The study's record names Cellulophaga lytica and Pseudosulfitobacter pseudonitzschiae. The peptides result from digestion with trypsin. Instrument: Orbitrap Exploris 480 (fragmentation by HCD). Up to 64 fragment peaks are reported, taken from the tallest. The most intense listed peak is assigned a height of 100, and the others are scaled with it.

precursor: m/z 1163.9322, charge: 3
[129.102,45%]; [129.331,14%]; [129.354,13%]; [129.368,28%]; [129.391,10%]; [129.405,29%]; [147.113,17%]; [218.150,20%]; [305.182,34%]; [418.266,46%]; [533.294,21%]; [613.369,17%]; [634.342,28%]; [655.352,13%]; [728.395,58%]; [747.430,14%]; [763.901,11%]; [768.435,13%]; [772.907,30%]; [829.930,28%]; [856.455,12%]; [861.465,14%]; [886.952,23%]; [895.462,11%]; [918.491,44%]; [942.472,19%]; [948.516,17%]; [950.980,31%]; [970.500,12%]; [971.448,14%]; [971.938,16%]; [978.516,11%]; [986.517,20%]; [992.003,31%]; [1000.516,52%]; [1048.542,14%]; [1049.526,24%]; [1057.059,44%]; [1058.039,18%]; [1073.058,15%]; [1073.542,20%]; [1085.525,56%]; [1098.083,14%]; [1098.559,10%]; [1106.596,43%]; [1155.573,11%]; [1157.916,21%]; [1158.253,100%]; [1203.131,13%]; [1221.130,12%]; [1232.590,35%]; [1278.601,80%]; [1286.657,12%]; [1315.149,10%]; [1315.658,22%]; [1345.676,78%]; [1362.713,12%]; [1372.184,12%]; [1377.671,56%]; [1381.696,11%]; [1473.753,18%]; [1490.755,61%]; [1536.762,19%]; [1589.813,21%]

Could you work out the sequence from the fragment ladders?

A neutral mass of 3488.775 Da follows from the precursor at m/z 1163.9322 with charge 3+.

The y ions, taken from the C-terminus, build up from water plus a proton (19.018):
y1 147.113: +128.095 = K
y2 218.150: +71.037 = A
y3 305.182: +87.032 = S
y4 418.266: +113.084 = L/I
y5 533.294: +115.028 = D
y6 634.342: +101.048 = T
y7 747.430: +113.088 = L/I
y8 861.465: +114.035 = N
y9 918.491: +57.026 = G
y10 1049.526: +131.035 = M
y12 1278.601: +229.075 = maybe D + N; order not shown
y13 1377.671: +99.070 = V
y14 1490.755: +113.084 = L/I
y15 1589.813: +99.058 = V
How far from the last y ion to MH+? 1899.97 = a gap, not read here

b series, read from the N-terminus, starting from a proton (1.007):
b 613.369: +612.362 = a gap, not read here
b 728.395: +115.026 = D
b 856.455: +128.060 = Q
b 970.500: +114.045 = N
b 1085.525: +115.025 = D
b 1232.590: +147.065 = F
b 1345.676: +113.086 = L/I

Given the precursor mass, the b ion at 1345.676 and the y ion at 1589.813 break bonds that are 555.30 apart: a gap, not read here

These steps get as far as [gap 612.362]DQNDFL[gap 555.30]VLV[gap 229.075]MGNLTDLSAK, leaving the gaps open. L is written for L/I.

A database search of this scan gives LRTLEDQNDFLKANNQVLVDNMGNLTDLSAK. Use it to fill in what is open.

- LRTLE: calculated 612.360, observed 612.362
- KANNQ: calculated 555.277, observed 555.30
- DN: calculated 229.070, observed 229.075
Whole peptide: calculated 3488.757 Da, measured 3488.775.

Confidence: almost certain
Peak labels: y1-H2O = 129.102, y1 = 147.113, y2 = 218.150, y3 = 305.182, y4 = 418.266, y5 = 533.294, b5 = 613.369, y6 = 634.342, b6 = 728.395, y7 = 747.430, b13-H2O(2+) = 763.901, b13(2+) = 772.907, b14(2+) = 829.930, b7 = 856.455, y8 = 861.465, b15(2+) = 886.952, y9 = 918.491, b16-NH3(2+) = 942.472, b16(2+) = 950.980, b8 = 970.500, b17-NH3(2+) = 992.003, b17(2+) = 1000.516, b18-NH3(2+) = 1048.542, y10 = 1049.526, b18(2+) = 1057.059, y20(2+) = 1073.058, b9 = 1085.525, b19-NH3(2+) = 1098.083, b19(2+) = 1106.596, p-H2O(3+) = 1157.916, p-NH3(3+) = 1158.253, y22(2+) = 1203.131, b21(2+) = 1221.130, b10 = 1232.590, y12 = 1278.601, b22(2+) = 1286.657, b23(2+) = 1315.149, b23(2+) iso1 = 1315.658, b11 = 1345.676, b24(2+) = 1372.184, y13 = 1377.671, y25(2+) = 1381.696, y14 = 1490.755, b27(2+) = 1536.762, y15 = 1589.813